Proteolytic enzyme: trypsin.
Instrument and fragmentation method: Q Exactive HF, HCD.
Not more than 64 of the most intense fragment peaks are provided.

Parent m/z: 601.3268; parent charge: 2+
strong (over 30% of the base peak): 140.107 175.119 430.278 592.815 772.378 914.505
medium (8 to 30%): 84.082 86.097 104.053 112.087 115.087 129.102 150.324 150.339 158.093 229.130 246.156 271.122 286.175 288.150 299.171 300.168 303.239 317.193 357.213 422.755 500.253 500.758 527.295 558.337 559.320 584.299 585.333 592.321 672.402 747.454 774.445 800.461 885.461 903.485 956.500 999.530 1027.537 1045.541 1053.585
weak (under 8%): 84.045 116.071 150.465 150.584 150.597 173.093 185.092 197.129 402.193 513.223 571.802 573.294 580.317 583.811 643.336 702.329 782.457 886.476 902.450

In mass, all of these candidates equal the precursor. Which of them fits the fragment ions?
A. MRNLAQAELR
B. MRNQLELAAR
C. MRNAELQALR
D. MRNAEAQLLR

It is B, MRNQLELAAR. Counting the matched b and y ions gives 6 for A, 15 for B, 6 for C and 6 for D.

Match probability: 99%
Matched peaks: 175.119 [y1]; 246.156 [y2]; 317.193 [y3]; 430.278 [y4]; 559.320 [y5]; 672.402 [y6]; 800.461 [y7]; 914.505 [y8]; 288.150 [b2]; 402.193 [b3]; 643.336 [b5]; 772.378 [b6]; 885.461 [b7]; 956.500 [b8]; 1027.537 [b9]; 158.093 [y1-NH3]; 229.130 [y2-NH3]; 300.168 [y3-NH3]; 782.457 [y7-H2O]; 1053.585 [y9-NH3]; 527.295 [y9-NH3(2+)]; 271.122 [b2-NH3]; 513.223 [b4-NH3]; 592.321 [precursor-H2O(2+)]; 592.815 [precursor-NH3(2+)]; 84.045 [imm E-H2O]; 86.097 [imm L/I]; 104.053 [imm M]; 112.087 [imm R-NH3]